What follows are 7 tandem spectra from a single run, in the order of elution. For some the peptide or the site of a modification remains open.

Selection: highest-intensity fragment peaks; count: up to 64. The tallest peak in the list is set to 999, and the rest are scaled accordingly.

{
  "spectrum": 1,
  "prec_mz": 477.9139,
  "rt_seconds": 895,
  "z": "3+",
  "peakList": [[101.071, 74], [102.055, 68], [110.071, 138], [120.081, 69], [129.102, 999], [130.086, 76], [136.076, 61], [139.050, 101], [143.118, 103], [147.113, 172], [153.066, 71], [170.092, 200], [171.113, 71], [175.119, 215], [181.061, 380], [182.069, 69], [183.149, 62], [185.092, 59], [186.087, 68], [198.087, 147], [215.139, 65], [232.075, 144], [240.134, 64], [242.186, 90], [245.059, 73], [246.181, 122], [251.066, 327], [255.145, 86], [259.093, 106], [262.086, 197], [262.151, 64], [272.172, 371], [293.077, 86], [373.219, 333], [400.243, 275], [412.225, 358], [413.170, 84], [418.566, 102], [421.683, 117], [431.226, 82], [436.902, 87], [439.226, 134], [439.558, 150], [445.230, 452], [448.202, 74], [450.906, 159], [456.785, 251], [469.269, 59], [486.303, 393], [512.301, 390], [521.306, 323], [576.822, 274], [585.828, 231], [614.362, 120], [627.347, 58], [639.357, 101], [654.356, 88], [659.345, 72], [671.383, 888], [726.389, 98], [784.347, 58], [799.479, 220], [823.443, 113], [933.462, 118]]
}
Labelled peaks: none
Assignment: unidentified

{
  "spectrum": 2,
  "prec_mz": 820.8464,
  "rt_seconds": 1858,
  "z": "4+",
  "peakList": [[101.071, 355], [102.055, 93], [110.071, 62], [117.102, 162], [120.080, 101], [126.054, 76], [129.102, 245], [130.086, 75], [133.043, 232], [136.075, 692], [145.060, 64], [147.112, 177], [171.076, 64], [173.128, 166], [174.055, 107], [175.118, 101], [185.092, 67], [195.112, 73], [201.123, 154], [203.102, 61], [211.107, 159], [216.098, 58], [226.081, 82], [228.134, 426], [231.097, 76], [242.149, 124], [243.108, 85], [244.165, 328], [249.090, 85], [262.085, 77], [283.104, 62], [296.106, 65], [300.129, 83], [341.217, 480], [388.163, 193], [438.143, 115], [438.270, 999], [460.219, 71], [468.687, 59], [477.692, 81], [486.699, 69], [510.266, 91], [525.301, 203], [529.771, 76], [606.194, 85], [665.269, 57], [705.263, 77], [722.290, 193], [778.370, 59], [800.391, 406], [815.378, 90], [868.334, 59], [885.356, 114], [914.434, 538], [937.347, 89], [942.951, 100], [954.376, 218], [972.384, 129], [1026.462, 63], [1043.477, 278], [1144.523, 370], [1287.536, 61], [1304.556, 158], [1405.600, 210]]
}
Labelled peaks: none
Assignment: unknown

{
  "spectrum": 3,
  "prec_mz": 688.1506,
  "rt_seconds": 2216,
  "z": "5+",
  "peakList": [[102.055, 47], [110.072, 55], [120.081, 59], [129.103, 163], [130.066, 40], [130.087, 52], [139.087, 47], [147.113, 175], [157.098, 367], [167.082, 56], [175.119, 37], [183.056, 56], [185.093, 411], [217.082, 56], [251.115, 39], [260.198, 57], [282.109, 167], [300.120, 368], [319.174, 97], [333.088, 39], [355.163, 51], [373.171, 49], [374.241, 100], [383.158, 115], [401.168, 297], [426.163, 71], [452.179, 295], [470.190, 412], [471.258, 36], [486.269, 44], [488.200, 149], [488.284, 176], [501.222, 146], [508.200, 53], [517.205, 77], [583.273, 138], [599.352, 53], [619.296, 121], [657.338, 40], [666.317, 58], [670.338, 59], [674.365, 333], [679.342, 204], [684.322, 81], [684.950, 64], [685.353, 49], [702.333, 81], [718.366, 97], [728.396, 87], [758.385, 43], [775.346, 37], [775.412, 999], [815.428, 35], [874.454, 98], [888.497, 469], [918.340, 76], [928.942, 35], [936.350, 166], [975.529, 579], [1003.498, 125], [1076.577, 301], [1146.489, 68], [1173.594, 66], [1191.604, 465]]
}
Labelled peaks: none
Assignment: none found

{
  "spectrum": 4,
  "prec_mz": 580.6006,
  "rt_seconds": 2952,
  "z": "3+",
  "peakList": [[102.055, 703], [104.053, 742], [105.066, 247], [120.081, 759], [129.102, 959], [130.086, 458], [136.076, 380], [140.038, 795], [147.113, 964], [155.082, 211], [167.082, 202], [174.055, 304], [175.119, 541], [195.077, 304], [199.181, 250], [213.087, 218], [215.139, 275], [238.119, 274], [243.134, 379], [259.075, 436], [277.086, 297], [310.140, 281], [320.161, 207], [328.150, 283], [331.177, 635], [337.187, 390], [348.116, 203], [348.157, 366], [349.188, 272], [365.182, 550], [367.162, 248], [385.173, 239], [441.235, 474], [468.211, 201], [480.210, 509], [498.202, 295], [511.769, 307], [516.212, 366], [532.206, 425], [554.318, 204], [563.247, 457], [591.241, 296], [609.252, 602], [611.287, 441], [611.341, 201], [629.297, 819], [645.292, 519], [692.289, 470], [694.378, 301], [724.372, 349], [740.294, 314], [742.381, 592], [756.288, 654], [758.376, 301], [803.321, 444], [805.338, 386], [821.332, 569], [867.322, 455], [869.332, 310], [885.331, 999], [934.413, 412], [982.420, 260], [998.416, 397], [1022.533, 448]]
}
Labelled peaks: none
Assignment: unidentified

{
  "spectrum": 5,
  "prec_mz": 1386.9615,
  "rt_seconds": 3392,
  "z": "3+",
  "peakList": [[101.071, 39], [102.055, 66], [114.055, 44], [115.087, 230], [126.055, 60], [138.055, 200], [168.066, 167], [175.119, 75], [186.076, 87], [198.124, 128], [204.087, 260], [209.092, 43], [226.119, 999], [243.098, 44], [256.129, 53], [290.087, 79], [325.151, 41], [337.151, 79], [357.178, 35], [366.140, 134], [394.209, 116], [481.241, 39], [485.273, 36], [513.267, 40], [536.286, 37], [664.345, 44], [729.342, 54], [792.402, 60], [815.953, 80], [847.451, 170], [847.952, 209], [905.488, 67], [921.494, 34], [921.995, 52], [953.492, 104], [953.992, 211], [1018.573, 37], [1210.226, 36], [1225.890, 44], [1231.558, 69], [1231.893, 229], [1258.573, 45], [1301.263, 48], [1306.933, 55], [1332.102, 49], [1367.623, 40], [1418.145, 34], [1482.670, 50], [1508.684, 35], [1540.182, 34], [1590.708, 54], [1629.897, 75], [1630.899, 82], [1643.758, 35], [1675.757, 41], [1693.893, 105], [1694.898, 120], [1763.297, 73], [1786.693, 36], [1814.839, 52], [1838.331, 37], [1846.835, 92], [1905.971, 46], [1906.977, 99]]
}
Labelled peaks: 175.119: y1 +R; 536.286: y4 +TM[+15.9949]L; 664.345: y5 +Q; 792.402: y6 +Q; 905.488: y7 +L; 1018.573: y8 +L; 1693.893: y14; 847.451: y14++; 1905.971: y16 +PD; 953.492: y16++; 114.055: b1 +[+42.0106]-A; 243.098: b2 +E; 1629.897: y14-CH4SO; 921.494: y16-CH4SO++; 101.071: immonium Q; 102.055: immonium E; 847.952: y14++ isotope; 921.995: y16-CH4SO++ isotope; 953.992: y16++ isotope; 1630.899: y14-CH4SO isotope; 1694.898: y14 isotope; 1906.977: y16 isotope
Assignment: [+42.0106]-AEPQPASSGLTDETAFSC[+57.0215]C[+57.0215]SDPDPSTKDFLLQQTM[+15.9949]LR 90%
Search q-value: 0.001 | Order not fixed by the main ion series: P3-D21, P22-D23, P24-F29, T34-L36

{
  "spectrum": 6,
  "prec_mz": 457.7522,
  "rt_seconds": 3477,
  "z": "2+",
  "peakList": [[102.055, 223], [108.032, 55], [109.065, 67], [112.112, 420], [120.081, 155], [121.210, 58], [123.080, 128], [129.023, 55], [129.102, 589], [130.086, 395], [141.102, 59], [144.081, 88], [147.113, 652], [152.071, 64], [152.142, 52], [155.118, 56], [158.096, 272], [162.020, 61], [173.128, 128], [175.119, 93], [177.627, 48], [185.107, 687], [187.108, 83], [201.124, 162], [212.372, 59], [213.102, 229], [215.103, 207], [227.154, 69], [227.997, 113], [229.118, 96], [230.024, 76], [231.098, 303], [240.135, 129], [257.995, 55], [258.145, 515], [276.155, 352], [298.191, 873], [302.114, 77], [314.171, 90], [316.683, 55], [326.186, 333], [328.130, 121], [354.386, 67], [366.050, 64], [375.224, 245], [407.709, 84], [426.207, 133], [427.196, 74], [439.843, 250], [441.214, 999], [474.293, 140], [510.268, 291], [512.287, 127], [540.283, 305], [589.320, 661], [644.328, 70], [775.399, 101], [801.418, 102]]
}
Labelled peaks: none
Assignment: not identified

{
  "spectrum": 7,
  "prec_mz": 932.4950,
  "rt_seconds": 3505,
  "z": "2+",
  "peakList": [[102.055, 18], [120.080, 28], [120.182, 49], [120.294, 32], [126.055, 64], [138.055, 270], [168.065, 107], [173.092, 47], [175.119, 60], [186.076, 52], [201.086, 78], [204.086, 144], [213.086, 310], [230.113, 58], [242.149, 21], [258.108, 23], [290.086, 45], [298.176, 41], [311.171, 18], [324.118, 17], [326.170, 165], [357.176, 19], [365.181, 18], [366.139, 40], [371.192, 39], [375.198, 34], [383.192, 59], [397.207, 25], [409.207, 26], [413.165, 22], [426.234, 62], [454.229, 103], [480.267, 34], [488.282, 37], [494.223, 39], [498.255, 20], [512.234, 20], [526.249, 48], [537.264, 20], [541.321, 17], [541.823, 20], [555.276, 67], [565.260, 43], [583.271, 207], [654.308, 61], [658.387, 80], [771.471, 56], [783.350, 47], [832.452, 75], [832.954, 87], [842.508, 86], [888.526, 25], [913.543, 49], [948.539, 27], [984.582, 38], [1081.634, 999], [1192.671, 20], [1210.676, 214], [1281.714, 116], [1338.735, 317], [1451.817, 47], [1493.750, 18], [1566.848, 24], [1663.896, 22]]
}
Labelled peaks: 175.119: y1 +R; 375.198: y3 +AE; 488.282: y4 +L; 658.387: y6 +GL; 771.471: y7 +L; 842.508: y8 +A; 913.543: y9 +A; 984.582: y10 +A; 1081.634: y11 +P; 541.321: y11++; 1210.676: y12 +E; 1281.714: y13 +A; 1338.735: y14 +G; 1451.817: y15 +L; 1566.848: y16 +D; 1663.896: y17 +P; 832.452: y17++; 201.086: b2 +AE; 413.165: b4 +PD; 526.249: b5 +L; 583.271: b6 +G; 654.308: b7 +A; 783.350: b8 +E; 1192.671: y12-H2O; 565.260: b6-H2O; 173.092: a2; 498.255: a5; 555.276: a6; 213.086: internal-PD; 242.149: internal-LGA; 258.108: internal-GAE; 311.171: internal-PAAA; 326.170: internal-PDL; 357.176: internal-DLGA; 371.192: internal-LGAE; 383.192: internal-PDLG; 454.229: internal-PDLGA; 102.055: immonium E; 541.823: y11++ isotope; 832.954: y17++ isotope
Assignment: AEPDLGAEPAAALGLLAER 99%
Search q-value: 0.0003 | Order not fixed by the main ion series: A1-E2, G14-L15, A17-E18

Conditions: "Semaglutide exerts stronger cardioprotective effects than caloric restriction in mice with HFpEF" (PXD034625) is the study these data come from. Organism of origin: Mus musculus. Proteins from plasma digested with trypsin, peptides fractionated offline (Dionex Ultimate 3000), separated by Easy-nLC 1200 and measured on Orbitrap Exploris 480 or Q Exactive HF; DDA library runs, DIA for samples. The sample: material: blood plasma. The proteins underwent trypsin digestion. Spectra were acquired by HCD fragmentation.